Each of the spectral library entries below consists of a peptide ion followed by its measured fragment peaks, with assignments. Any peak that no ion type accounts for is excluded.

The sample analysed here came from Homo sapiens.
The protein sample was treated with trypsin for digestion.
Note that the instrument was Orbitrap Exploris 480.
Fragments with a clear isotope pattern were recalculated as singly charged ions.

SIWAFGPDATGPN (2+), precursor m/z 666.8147
120.081;457 "immonium F"|133.061;244 "y1"|
155.081;296 "internal-GP"|159.091;1000 "immonium W"|
173.129;589 "a2"|201.124;373 "b2"|
230.114;862 "y2"|258.125;264 "internal-WA"|
287.134;619 "y3"|387.203;417 "b3"|
442.192;167 "y5-NH3"|458.238;396 "b4"|
728.321;487 "y8"
Probability correct: 0.99

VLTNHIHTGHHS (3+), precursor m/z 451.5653
110.071;1000 "immonium H"|185.165;342 "a2"|
213.160;67 "b2"|243.108;134 "y2"|
353.156;100 "internal-TNH"|463.226;55 "y8^2"|
466.240;56 "internal-LTNH"|520.241;54 "y9^2"|
570.767;300 "y10^2"|657.289;47 "y6-H2O"|
675.298;172 "y6"|788.378;45 "y7"|
907.432;84 "y8-H2O"|1122.508;195 "y10-H2O"|
1235.603;121 "y11-H2O"|1253.615;207 "y11"
Probability correct: 0.99

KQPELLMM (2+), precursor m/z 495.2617
150.058;1000 "y1"|239.150;78 "b2-H2O"|
240.134;135 "b2-NH3"|257.160;60 "b2"|
281.098;533 "y2"|340.188;209 "internal-PEL"|
453.271;416 "internal-PELL"|483.257;73 "b4"|
579.316;75 "b5-NH3"|584.312;128 "internal-PELLM"|
596.341;475 "b5"|692.398;341 "b6-NH3"|
709.424;979 "b6"|840.470;285 "b7"
Probability correct: 0.98

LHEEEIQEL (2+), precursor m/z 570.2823
110.072;291 "immonium H"|132.102;434 "y1"|
243.133;642 "y2-H2O"|251.151;277 "b2"|
380.188;123 "b3"|638.276;1000 "b5"|
723.364;274 "a6"|733.357;120 "b6-H2O"|
751.362;984 "b6"|879.428;505 "b7"
Probability correct: 0.99